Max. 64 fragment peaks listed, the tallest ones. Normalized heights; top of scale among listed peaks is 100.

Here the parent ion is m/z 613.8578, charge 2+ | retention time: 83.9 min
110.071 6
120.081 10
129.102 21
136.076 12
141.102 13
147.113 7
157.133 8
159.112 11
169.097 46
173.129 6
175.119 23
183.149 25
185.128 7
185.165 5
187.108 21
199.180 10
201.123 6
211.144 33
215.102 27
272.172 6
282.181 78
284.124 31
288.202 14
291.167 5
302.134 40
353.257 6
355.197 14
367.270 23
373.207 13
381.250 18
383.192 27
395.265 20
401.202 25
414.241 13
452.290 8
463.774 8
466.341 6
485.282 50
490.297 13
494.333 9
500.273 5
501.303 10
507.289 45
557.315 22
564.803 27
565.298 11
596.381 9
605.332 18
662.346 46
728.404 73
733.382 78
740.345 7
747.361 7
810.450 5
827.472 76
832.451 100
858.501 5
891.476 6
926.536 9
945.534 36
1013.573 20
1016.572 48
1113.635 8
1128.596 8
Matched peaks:
175.119 y1+
288.202 y2+
490.297 y4+
662.346 y6+
733.382 y7+
832.451 y8+
945.534 y9+
1016.572 y10+
557.315 y11++
211.144 b2+
282.181 b3+
395.265 b4+
494.333 b5+
500.273 y10-NH3++
183.149 a2+
367.270 a4+
466.341 a5+
141.102 int PA-CO
157.133 int AI-CO
169.097 int PA
185.128 int AI
381.250 int PAIV
Assignment: LPAIVAGDTTLR
Confidence: 99%
Mods: none | Chemical formula: C54H95N15O17 | Calculated monoisotopic mass: 1225.7030 Da | Precursor error: -1.6 ppm | Bonds covered: 9 of 11 | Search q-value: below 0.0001 | Neutral mass: 1225.701 Da | Residues the ladder does not order: G7-D8

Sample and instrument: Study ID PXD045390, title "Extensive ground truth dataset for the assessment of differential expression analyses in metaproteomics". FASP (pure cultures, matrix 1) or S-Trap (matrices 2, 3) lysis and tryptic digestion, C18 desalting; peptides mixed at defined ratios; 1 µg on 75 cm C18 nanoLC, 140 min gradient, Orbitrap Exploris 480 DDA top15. Digestion enzyme: trypsin. Peptides were fragmented with HCD and the spectra were recorded on Orbitrap Exploris 480.